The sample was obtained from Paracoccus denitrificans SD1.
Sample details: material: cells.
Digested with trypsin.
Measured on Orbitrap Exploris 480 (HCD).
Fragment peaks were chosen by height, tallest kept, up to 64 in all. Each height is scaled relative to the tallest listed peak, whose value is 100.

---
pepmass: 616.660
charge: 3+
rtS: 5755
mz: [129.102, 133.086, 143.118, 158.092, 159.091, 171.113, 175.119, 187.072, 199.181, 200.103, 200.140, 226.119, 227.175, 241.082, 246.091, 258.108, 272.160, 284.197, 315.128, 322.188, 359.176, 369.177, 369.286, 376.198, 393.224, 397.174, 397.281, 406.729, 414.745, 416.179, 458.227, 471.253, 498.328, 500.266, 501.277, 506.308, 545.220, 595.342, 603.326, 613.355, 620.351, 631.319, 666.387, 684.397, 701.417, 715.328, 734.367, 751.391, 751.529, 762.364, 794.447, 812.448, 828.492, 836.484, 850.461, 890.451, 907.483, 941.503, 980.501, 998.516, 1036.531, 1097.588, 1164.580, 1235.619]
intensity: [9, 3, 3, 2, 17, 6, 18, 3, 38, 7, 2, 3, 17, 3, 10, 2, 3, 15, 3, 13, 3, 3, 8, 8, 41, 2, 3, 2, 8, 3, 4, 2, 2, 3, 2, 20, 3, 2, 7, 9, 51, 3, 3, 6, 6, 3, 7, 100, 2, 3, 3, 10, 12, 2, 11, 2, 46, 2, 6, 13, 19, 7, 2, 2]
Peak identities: 175.12 -> y1 +R | 322.19 -> y2 +F | 393.22 -> y3 +A | 506.31 -> y4 +I | 620.35 -> y5 +N | 751.39 -> y6 +M | 376.20 -> y6^2 | 850.46 -> y7 +V | 907.48 -> y8 +G | 1036.53 -> y9 +E | 1164.58 -> y10 +Q | 1235.62 -> y11 +A | 227.18 -> b2 +LL | 284.20 -> b3 +G | 397.28 -> b4 +L | 498.33 -> b5 +T | 613.36 -> b6 +D | 684.40 -> b7 +A | 812.45 -> b8 +Q | 941.50 -> b9 +E | 998.52 -> b10 +G | 1097.59 -> b11 +V | 158.09 -> y1-NH3 | 603.33 -> y5-NH3 | 734.37 -> y6-NH3 | 890.45 -> y8-NH3 | 595.34 -> b6-H2O | 666.39 -> b7-H2O | 794.45 -> b8-H2O | 980.50 -> b10-H2O | 199.18 -> a2 | 369.29 -> a4 | 143.12 -> int(LG-CO) | 171.11 -> int(LG) | 187.07 -> int(DA) | 200.10 -> int(AQ) | 246.09 -> int(MN) | 258.11 -> int(QE) | 272.16 -> int(GLT) | 315.13 -> int(DAQ) | 359.18 -> int(MNI) | 416.18 -> int(TDAQ)
Top candidate: LLGLTDAQEGVMNIAFR, probability 99%
PTMs: none; Matched intensity: 84%; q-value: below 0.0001; Protein: Helicase HerA-like C-terminal domain-containing protein (Pden_1380, A1B1T7); Position in protein: 136-152; Order not fixed by the main ion series: none